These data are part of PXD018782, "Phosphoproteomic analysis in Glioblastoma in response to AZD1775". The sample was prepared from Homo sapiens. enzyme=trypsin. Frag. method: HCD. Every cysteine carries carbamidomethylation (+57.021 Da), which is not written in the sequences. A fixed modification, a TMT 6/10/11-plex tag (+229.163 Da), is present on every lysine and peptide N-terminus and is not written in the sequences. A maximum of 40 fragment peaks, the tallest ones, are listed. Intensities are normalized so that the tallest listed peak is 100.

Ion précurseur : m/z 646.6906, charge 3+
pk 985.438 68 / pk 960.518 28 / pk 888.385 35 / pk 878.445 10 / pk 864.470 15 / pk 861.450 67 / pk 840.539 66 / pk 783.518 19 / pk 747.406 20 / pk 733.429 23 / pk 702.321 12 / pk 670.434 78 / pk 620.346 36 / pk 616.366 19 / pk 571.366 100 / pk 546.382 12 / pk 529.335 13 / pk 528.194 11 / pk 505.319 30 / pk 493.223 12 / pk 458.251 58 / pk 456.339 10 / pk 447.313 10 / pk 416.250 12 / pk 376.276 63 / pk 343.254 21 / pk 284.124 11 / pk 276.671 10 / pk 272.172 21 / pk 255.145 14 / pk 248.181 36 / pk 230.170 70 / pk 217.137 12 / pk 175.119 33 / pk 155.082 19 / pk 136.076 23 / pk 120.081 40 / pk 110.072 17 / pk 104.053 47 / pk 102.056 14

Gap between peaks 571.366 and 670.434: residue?
Gap: 99.068 | Match: valine (V) | Residue mass: 99.068

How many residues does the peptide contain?
Residues: 15.

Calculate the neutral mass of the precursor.
The m/z less the proton mass (1.00728), all multiplied by 3, is 1937.050 Da.

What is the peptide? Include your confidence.
ILDVIGLPGEEDWPR 0.99

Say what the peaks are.
m/z 175.119: y1
m/z 272.172: y2
m/z 458.251: y3
m/z 702.321: y5
m/z 888.385: y7
m/z 985.438: y8
m/z 493.223: y8^2+
m/z 343.254: b1
m/z 456.339: b2
m/z 571.366: b3
m/z 670.434: b4
m/z 783.518: b5
m/z 840.539: b6
m/z 255.145: y2-NH3
m/z 155.082: int(PG)
m/z 284.124: int(PGE)
m/z 528.194: int(PGEED)
m/z 102.056: immonium E
m/z 230.170: intact tag

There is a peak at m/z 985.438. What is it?
The ion observed at m/z 985.438 is y8. It represents the last 8 residues (PGEEDWPR), charge 1+.

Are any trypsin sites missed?
None.